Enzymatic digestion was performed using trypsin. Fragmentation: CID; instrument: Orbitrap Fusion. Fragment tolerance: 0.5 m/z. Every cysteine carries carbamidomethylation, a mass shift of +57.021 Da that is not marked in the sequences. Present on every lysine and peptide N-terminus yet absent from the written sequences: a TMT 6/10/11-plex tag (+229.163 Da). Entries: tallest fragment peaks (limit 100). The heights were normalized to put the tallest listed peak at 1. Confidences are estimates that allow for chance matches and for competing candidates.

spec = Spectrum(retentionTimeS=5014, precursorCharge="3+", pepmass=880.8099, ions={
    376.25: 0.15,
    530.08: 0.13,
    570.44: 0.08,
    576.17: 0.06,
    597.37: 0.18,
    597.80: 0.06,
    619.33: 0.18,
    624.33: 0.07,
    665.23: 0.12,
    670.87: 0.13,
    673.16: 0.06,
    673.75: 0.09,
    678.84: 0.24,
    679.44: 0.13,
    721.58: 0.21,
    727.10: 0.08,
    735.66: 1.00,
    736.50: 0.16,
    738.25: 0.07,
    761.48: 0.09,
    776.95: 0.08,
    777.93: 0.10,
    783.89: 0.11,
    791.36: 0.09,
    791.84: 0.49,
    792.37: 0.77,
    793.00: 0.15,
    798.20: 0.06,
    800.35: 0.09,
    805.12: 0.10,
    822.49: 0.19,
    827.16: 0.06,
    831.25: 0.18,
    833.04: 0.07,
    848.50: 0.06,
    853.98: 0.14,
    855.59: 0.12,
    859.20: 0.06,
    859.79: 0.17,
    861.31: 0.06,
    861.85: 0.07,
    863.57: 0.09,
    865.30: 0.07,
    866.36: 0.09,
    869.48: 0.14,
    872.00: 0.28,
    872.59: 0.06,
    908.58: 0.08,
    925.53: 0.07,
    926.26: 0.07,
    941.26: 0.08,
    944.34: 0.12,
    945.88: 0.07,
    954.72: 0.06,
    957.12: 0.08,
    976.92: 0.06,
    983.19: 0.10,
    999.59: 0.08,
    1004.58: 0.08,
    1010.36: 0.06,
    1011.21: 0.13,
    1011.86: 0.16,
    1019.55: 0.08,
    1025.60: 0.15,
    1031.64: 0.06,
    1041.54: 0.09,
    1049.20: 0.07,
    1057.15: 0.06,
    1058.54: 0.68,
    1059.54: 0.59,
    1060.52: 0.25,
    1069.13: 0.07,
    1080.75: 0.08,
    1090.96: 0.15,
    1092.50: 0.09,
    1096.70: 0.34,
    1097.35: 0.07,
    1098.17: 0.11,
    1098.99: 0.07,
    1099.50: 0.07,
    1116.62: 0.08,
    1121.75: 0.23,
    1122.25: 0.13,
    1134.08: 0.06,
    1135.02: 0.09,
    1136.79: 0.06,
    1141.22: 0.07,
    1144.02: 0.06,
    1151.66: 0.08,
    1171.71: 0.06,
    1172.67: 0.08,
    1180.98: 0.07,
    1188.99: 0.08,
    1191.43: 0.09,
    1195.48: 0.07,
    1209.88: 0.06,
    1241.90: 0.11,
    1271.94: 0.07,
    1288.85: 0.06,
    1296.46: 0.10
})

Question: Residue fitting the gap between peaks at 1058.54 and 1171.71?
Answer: The separation is 113.17, consistent with leucine or isoleucine (L/I) at residue mass 113.08.

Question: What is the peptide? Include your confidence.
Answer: IDQGLNEHGYIIPGLGDAGDK
Estimated confidence: confident

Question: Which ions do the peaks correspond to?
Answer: b_11 2+ 735.66 | b_12 2+ 792.37 | y_9 1058.54 | b_10 2+ 678.84 | b_9 2+ 597.37 | y_4 619.33 | b_17 2+ 1011.86 | y_1 376.25 | y_6 791.36 | y_9-NH3 1041.54 | y_19 2+ 1092.50 | b_7 or y_17 2+ 999.59 | b_15 2+ 925.53 | y_10 1171.71